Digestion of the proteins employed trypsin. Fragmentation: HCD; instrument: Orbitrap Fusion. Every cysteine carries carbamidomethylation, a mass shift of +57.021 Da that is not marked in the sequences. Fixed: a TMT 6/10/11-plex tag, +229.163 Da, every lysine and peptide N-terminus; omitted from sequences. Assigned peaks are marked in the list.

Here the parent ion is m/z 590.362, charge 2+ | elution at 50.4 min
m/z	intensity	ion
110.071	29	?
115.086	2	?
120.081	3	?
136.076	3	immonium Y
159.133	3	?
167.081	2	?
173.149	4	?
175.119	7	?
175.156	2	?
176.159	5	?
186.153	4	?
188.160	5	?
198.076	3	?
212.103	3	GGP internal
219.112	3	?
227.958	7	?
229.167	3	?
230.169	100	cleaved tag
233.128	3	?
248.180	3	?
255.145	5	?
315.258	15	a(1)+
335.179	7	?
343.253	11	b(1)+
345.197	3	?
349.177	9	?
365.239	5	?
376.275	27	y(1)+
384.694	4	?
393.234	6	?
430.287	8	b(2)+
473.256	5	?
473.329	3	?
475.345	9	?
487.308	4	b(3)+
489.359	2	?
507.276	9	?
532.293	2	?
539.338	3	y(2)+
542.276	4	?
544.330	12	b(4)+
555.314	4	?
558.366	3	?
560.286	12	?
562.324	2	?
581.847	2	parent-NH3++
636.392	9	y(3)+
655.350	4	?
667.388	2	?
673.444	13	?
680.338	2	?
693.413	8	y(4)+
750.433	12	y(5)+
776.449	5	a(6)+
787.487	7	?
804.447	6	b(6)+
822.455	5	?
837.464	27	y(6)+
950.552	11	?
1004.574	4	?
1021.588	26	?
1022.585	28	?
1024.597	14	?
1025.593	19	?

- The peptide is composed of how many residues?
  Peptide length = 7 residues.

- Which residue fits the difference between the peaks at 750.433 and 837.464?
  Measured gap 87.031 versus residue mass 87.032: a match to serine (S).

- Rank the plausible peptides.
  ISGGPYK
Confidence: near certain, 99%

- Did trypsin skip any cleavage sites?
  There are none.

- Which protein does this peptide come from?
  Transcription elongation factor SPT5 (Spt5, Q9V460), residues 748 to 754.